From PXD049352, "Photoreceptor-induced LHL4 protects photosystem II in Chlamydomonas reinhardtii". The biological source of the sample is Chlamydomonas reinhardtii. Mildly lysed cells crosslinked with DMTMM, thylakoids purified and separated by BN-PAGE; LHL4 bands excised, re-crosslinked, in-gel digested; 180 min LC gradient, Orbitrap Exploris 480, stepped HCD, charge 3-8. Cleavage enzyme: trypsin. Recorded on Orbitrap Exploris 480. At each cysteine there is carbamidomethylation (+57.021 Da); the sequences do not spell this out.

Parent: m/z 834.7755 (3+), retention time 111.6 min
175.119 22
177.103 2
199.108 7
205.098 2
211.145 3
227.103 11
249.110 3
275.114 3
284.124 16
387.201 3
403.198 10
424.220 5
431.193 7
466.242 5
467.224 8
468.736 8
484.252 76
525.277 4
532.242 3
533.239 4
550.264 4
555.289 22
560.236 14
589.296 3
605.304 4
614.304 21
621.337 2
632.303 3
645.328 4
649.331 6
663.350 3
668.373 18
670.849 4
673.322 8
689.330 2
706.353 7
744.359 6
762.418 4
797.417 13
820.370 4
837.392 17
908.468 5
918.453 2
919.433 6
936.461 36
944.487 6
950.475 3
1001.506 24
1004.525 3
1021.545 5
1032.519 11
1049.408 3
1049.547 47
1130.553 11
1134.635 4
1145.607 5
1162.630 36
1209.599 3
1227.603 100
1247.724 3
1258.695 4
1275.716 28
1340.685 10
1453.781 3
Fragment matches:
y1	175.119
y3	387.201
y4	484.252
y5	555.289
y6	668.373
y7	797.417
y8	944.487
y9	1001.506
y10	1130.553
y11	1227.603
y11++	614.304
y12	1340.685
y12++	670.849
y13	1453.781
b5	550.264
b6	649.331
b7	706.353
b8	837.392
b9	936.461
b9++	468.736
b10	1049.547
b10++	525.277
b11	1162.630
b12	1275.716
y4-H2O	466.242
y4-NH3	467.224
y11-H2O	1209.599
y11-H2O++	605.304
b5-NH3	533.239
b6-NH3	632.303
b7-NH3	689.330
b8-NH3	820.370
b9-H2O	918.453
b9-NH3	919.433
b10-NH3	1032.519
b11-NH3	1145.607
b12-NH3	1258.695
a6	621.337
a9	908.468
a10	1021.545
a11	1134.635
a12	1247.724
internal GF-CO	177.103
internal PE-CO	199.108
internal GF	205.098
internal LP	211.145
internal PE	227.103
internal PEG	284.124
internal PEGF	431.193
internal PEGFE	560.236
internal PEGFEL	673.322
What it could be:
1. KGDLNVGMVLILPEGFELAPPDR, carrying a sodium ion in place of a proton (+21.982 Da) at an undetermined site [90%]
Source protein: Cytochrome f (petA, P23577)